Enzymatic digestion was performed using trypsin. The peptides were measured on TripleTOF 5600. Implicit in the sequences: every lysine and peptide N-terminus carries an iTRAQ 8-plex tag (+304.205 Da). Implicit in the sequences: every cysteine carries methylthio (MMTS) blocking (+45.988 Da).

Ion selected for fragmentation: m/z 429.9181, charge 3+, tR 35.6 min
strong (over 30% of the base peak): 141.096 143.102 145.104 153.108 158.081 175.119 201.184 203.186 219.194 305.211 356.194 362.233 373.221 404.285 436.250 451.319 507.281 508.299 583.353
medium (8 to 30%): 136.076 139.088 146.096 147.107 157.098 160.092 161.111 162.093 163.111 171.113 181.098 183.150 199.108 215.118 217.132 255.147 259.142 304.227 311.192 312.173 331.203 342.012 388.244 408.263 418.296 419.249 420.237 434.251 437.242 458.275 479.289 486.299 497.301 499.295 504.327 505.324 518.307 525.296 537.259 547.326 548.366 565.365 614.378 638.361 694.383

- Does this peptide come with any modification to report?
  No, none to report.

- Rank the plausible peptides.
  {"MAPTPIPTR": "99%"}

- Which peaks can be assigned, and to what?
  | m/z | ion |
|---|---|
| 175.119 | y1 |
| 259.142 | y2-NH3 |
| 305.211 | whole tag |
| 356.194 | y3-NH3 |
| 373.221 | y3 |
| 408.263 | a1 |
| 436.250 | b1 |
| 479.289 | a2 |
| 486.299 | y4 |
| 507.281 | b2 |
| 583.353 | y5 |